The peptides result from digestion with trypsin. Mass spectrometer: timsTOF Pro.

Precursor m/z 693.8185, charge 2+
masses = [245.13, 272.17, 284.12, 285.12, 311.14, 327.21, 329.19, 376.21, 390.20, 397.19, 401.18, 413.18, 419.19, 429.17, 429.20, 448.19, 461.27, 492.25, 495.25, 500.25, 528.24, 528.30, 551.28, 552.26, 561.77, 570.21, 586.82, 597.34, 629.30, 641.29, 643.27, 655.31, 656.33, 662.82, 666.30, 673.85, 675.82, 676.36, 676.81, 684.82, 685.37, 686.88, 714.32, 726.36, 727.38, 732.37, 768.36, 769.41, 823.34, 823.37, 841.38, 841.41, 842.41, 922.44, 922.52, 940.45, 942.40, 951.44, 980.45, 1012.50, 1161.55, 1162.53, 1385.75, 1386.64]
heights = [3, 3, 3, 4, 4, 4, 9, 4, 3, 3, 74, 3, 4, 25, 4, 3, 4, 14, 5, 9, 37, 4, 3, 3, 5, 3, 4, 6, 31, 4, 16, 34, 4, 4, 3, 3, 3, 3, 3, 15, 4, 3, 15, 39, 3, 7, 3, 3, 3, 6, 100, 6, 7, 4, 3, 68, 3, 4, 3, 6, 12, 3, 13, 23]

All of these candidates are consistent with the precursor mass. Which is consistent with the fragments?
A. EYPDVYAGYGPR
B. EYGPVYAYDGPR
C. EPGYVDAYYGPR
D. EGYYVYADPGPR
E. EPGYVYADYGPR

C, which is EPGYVDAYYGPR. b and y ions matched to peaks: 4 for A, 5 for B, 9 for C, 3 for D and 7 for E.

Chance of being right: 99%
Fragment assignments:
y(2) 272.17
y(3) 329.19
b(4)-H2O 429.17
y(4) 492.25
b(5)-H2O 528.24
y(9)++ 552.26
y(11)++ 629.30
b(6)-H2O 643.27
y(5) 655.31
precursor-H2O++ 684.82
b(7)-H2O 714.32
y(6) 726.36
y(7)-H2O 823.37
y(7) 841.38
y(8)-H2O 922.44
y(8) 940.45